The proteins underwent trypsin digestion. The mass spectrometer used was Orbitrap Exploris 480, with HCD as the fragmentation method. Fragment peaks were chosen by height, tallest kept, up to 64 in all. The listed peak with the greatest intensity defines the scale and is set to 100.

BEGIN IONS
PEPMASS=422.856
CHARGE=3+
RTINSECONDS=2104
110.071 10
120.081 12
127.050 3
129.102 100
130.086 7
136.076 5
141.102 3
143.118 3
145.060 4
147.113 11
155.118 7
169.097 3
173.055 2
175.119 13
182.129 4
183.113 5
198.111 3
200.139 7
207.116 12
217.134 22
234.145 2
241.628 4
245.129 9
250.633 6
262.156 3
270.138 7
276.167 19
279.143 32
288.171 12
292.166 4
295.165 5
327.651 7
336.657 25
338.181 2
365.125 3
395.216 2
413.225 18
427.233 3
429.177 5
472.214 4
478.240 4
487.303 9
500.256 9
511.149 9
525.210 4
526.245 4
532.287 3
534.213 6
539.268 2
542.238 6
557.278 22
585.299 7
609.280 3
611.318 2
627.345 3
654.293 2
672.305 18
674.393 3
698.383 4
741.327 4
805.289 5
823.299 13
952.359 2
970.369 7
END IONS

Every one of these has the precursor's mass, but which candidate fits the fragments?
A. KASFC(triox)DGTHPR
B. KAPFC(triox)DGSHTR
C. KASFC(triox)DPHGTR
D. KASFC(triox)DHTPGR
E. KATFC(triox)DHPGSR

Chosen: B (KAPFC(triox)DGSHTR).

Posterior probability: 90%
Assigned peaks: 175.119 y1, 276.167 y2, 413.225 y3, 207.116 y3(2+), 500.256 y4, 250.633 y4(2+), 557.278 y5, 279.143 y5(2+), 672.305 y6, 336.657 y6(2+), 823.299 y7, 970.369 y8, 534.213 y9(2+), 200.139 b2, 395.216 y3-H2O, 198.111 y3-H2O(2+), 241.628 y4-H2O(2+), 539.268 y5-H2O, 270.138 y5-H2O(2+), 654.293 y6-H2O, 327.651 y6-H2O(2+), 805.289 y7-H2O, 952.359 y8-H2O, 525.210 y9-H2O(2+), 182.129 b2-H2O, 183.113 b2-NH3, 427.233 b4-NH3, 127.050 internal GS-H2O, 141.102 internal AP-CO, 145.060 internal GS, 169.097 internal AP, 173.055 internal DG, 217.134 internal PF-CO, 245.129 internal PF, 511.149 internal PFC(triox)D, 110.071 imm(H), 120.081 imm(F)